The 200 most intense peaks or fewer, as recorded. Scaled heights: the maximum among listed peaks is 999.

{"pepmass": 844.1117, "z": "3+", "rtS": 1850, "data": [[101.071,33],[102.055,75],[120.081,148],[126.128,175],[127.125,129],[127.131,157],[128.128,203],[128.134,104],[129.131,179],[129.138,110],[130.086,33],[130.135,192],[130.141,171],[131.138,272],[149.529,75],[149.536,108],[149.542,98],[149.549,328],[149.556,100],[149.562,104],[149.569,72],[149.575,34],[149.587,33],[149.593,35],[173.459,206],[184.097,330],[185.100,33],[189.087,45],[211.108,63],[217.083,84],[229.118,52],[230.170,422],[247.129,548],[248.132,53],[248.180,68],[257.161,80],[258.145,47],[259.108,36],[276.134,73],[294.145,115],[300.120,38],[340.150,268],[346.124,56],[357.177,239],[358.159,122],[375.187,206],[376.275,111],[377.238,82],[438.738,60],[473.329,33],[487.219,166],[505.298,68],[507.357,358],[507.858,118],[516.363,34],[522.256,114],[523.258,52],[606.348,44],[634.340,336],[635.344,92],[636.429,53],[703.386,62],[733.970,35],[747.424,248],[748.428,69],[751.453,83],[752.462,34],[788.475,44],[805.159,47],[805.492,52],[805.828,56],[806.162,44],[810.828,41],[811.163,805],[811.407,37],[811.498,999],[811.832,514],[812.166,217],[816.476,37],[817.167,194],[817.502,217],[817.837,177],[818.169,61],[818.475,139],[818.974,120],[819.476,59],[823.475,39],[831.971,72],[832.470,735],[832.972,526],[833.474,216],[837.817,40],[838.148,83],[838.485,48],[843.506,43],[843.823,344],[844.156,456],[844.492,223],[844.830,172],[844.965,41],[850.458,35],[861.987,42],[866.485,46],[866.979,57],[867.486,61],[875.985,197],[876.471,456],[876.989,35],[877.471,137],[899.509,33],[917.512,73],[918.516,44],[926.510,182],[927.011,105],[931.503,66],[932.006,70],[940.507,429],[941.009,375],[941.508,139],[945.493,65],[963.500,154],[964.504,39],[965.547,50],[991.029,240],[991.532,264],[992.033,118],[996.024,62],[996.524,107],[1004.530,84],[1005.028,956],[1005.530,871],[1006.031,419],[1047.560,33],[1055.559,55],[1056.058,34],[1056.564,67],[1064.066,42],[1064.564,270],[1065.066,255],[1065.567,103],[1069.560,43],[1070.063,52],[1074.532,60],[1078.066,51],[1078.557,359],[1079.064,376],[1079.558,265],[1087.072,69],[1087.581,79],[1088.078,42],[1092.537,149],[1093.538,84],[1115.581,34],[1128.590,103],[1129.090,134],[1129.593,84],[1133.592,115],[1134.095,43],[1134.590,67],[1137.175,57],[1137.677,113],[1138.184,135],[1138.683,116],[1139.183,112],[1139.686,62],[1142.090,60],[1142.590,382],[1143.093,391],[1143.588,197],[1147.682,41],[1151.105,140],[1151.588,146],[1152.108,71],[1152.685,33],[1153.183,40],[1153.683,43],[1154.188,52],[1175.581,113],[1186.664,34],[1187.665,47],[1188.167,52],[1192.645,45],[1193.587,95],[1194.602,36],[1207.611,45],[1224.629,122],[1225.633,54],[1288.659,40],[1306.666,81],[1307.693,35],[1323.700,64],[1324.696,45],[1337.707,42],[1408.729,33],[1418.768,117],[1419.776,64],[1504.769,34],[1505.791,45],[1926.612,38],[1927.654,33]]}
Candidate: [+229.1629]-FQELESETLK[+100.0160]SEEFQK[+229.1629] (prob. 90%)
PTMs: a TMT 6/10/11-plex tag on the N-terminus, succinylation on K10 and a TMT 6/10/11-plex tag on K16; Theoretical neutral mass: 2529.2892 Da; Error: +9.5 ppm; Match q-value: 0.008; Source protein: Prostatic acid phosphatase (ACP3, P15309); Position in protein: 164-179; Precursor neutral mass: 2529.313 Da
Labelled peaks: 376.275 = y1, 996.524 = y6, 1224.629 = y7, 1337.707 = y8, 377.238 = b1, 505.298 = b2, 634.340 = b3, 747.424 = b4, 876.471 = b5, 963.500 = b6, 1092.537 = b7, 1193.587 = b8, 1306.666 = b9, 811.407 = b11(2+), 1207.611 = y7-NH3, 945.493 = b6-H2O, 1074.532 = b7-H2O, 1175.581 = b8-H2O, 1288.659 = b9-H2O, 606.348 = a3, 101.071 = imm(Q), 102.055 = imm(E), 120.081 = imm(F), 230.170 = tag ion, 126.128 = reporter ion, 127.125 = reporter ion, 127.131 = reporter ion, 128.128 = reporter ion, 128.134 = reporter ion, 129.131 = reporter ion, 129.138 = reporter ion, 130.135 = reporter ion, 130.141 = reporter ion, 131.138 = reporter ion, 635.344 = b3 isotope, 748.428 = b4 isotope, 877.471 = b5 isotope, 964.504 = b6 isotope, 1093.538 = b7 isotope, 1225.633 = y7 isotope

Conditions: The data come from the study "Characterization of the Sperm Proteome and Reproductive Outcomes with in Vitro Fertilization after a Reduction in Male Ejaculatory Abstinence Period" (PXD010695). Sampled organism(s): Homo sapiens. Conditions of this sample: material: sperm from semen; clinical group: normal. Proteins were cut into peptides with trypsin. Acquisition details: instrument Orbitrap Fusion, fragmentation HCD.